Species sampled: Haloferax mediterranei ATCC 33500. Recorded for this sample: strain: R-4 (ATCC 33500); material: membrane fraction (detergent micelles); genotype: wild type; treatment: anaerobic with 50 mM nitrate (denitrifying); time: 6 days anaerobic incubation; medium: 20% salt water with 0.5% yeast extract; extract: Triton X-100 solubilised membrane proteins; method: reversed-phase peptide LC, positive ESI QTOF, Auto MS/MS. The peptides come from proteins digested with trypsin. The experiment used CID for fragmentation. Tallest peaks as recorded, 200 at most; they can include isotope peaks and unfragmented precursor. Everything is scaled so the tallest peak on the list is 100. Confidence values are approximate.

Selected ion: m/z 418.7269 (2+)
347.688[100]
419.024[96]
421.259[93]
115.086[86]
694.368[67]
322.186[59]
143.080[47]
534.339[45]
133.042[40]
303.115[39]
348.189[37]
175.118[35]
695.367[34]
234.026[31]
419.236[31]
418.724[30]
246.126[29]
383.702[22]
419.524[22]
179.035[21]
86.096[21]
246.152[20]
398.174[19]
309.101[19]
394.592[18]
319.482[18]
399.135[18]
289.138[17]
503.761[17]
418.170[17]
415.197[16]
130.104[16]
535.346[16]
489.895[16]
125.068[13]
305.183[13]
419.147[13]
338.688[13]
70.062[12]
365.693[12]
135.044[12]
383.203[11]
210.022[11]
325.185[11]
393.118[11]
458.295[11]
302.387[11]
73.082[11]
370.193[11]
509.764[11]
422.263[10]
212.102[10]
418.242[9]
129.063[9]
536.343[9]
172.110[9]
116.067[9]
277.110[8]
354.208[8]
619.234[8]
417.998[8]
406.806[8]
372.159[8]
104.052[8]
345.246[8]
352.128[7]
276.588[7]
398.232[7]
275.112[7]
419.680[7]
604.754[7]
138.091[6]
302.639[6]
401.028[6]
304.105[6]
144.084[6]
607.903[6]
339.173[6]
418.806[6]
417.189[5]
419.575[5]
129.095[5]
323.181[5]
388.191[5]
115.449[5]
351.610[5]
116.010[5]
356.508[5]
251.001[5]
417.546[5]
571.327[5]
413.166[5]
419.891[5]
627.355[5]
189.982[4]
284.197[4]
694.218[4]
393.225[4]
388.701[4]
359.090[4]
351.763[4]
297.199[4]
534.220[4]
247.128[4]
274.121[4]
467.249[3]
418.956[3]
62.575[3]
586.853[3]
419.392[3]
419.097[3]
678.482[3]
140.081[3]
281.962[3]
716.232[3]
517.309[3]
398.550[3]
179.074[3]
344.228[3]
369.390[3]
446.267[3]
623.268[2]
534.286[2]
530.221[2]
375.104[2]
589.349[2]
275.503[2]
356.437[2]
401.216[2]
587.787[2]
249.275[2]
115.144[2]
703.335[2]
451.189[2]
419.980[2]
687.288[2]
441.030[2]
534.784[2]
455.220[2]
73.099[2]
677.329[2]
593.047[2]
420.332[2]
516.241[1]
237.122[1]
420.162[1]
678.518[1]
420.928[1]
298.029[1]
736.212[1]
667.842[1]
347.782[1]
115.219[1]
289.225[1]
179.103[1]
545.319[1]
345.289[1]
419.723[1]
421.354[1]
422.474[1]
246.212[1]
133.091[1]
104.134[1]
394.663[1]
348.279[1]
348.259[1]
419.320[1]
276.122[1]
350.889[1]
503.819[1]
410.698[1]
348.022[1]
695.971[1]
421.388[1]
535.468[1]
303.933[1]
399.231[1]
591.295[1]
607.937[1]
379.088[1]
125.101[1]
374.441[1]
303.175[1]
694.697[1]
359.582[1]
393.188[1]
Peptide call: AAC(cam)LVFR (very strong, 99%)
Modified residues: carbamidomethylation on C3; Elemental formula: C37H61N11O9S; Share of listed intensity explained: 45%; From protein: TATA-box-binding protein (tbp4, I3RA68); Taxon: Haloferax mediterranei; Precursor neutral mass: 835.439 Da; Order not shown by the fragments: none
Peak annotations: immonium L/I 86.096; a2 115.086; b2-H2O 125.068; immonium C(cam) 133.042; b2 143.080; b2 13C 144.084; y1 175.118; internal C(cam)L-CO 246.126; internal C(cam)L-CO 13C 247.128; internal C(cam)L 274.121; a3 275.112; b3 303.115; y2 322.186; y5-NH3(2+) 339.173; y5(2+) 347.688; y5(2+) 13C 348.189; y6(2+) 383.203; prec(2+) 418.724; y3 421.259; y3 13C 422.263; y4-NH3 517.309; y4 534.339; y4 13C 535.346; y5-NH3 677.329; y5 694.368; y5 13C 695.367